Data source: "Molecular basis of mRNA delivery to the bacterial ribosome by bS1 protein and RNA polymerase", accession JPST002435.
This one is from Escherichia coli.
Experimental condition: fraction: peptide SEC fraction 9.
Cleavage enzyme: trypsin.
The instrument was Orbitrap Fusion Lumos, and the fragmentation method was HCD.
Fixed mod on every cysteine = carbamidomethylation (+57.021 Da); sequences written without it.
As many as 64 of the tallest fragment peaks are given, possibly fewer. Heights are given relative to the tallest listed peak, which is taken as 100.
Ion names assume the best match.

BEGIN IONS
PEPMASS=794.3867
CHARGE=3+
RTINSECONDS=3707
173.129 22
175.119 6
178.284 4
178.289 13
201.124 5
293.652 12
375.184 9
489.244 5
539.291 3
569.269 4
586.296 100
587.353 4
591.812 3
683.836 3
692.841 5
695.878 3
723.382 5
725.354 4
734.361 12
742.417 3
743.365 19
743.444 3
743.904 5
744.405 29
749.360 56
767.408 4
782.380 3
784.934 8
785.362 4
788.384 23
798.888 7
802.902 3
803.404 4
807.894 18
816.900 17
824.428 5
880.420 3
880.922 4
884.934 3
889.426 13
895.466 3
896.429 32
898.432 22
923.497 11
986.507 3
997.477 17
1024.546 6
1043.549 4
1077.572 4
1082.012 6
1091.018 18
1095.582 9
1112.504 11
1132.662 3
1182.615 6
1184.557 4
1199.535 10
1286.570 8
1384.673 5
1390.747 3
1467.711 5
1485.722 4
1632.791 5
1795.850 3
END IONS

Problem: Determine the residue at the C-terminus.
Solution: Arginine, written R.

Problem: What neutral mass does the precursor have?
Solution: The value is 2380.138 Da, the product of (m/z − 1.00728) and 3.

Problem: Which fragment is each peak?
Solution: 175.119: y1 +R, 489.244: y4 +GQE, 586.296: y5 +P, 293.652: y5^2, 749.360: y6 +Y, 375.184: y6^2, 896.429: y7 +F, 997.477: y8 +T, 1112.504: y9 +D, 1199.535: y10 +S, 1286.570: y11 +S, 1091.018: y21^2, 201.124: b2 +SI, 767.408: b8, 824.428: b9 +G, 923.497: b10 +V, 1024.546: b11 +T, 1095.582: b12 +A, 1182.615: b13 +S, 591.812: b13^2, 1384.673: b15 +SD, 692.841: b15^2, 1485.722: b16 +T, 743.365: b16^2, 1632.791: b17 +F, 816.900: b17^2, 1795.850: b18 +Y, 898.432: b18^2, 569.269: y5-NH3, 1082.012: y21-H2O^2, 1077.572: b12-H2O, 539.291: b12-H2O^2, 683.836: b15-H2O^2, 1467.711: b16-H2O, 734.361: b16-H2O^2, 807.894: b17-H2O^2, 889.426: b18-H2O^2, 173.129: a2, 788.384: parent-H2O^3

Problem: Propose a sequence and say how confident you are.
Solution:
#1 SIGATTHVGVTASSDTFYPGQER: firm

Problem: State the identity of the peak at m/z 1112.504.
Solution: That's y9 at m/z 1112.504, in other words the last 9 residues (DTFYPGQER), charge 1+.

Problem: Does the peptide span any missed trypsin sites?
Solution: No missed cleavages.

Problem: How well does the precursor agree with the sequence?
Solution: The error is +3.7 ppm relative to the theoretical m/z of 794.3838.

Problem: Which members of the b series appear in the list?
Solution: b2, b8, b9, b10, b11, b12, b13, b15, b16, b17 and b18.